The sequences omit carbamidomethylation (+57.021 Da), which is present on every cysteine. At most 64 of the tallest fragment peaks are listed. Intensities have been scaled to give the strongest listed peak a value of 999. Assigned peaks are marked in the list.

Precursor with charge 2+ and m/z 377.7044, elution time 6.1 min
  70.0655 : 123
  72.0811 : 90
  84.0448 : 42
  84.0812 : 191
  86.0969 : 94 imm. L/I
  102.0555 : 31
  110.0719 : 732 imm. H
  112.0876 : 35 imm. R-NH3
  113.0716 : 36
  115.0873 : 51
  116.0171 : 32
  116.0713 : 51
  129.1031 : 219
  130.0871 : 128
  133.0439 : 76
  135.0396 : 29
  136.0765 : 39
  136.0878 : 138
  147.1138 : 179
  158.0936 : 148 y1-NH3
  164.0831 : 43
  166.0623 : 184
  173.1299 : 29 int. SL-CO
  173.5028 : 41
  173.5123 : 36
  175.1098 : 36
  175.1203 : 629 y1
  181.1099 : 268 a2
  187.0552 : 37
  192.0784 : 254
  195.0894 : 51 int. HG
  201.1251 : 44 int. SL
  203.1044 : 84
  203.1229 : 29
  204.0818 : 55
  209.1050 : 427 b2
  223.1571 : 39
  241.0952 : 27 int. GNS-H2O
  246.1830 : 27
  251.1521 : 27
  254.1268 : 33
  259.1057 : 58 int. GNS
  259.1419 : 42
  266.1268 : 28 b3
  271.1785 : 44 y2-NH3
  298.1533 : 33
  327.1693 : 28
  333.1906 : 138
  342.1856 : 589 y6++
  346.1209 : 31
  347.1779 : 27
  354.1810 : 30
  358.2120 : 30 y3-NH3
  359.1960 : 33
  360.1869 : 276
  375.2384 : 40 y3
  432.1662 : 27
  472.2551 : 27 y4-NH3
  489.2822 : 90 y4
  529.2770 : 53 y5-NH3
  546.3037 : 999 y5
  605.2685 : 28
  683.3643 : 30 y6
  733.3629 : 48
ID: AHGNSLR
Conf.: 98%
Close rivals: none close
Matched intensity: 59% | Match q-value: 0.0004 | Source protein: Phosphoglycerate mutase 1 (GPM1, P00950) | Organism: Saccharomyces cerevisiae | Neutral mass: 753.394 Da

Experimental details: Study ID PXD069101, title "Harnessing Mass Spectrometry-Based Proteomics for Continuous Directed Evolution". Species sampled: Saccharomyces cerevisiae. Freeze-dried yeast cells lysed in SDS buffer with heat and sonication, SP3 trypsin digestion; nanoflow C18 reversed-phase LC (26 min gradient) on Orbitrap Fusion, DDA, label-free (MaxQuant LFQ). Conditions of this sample: method: nano C18 LC, Orbitrap Fusion DDA, label-free. Peptides were generated by digestion with trypsin. Fragmented by HCD.